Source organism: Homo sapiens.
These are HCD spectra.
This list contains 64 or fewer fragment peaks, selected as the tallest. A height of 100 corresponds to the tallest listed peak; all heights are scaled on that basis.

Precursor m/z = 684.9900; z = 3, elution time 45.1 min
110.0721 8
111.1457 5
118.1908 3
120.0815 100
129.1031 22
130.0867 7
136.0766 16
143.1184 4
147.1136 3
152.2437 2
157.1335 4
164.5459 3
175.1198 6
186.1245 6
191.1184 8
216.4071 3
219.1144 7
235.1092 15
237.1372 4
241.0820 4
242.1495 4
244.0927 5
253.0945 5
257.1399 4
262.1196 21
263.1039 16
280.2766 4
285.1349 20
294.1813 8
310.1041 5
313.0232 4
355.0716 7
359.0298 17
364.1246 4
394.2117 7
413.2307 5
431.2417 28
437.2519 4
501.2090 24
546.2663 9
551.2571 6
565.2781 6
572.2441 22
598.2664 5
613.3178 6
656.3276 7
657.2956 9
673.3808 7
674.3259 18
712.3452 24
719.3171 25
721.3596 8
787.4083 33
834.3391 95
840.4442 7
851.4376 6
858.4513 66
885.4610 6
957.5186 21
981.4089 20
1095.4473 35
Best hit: GDRGDAFDFNVALQDHFK isolated at M+1 (70%); else GDRGDAFDFN[Deamidated]VALQDHFK (20%)
Measured neutral mass: 2051.948 Da (M+1 peak)
Marked peaks, taking the likeliest candidate:
y1 147.1136
y2 294.1813
y3 431.2417
y4 546.2663
y5 674.3259
y6 787.4083
y6++ 394.2117
y7 858.4513
y8 957.5186
b5 501.2090
b6 572.2441
b7 719.3171
b8 834.3391
b9 981.4089
b10 1095.4473
y1-H2O 129.1031
y1-NH3 130.0867
y3-H2O 413.2307
y5-H2O 656.3276
y5-NH3 657.2956
y7-H2O 840.4442
int(AF-CO) 191.1184
int(AF) 219.1144
int(FD-CO) 235.1092
int(LQ) 242.1495
int(QD) 244.0927
int(DH) 253.0945
int(HF-CO) 257.1399
int(FN) 262.1196
int(FD) 263.1039
int(HF) 285.1349
imm(H) 110.0721
imm(F) 120.0815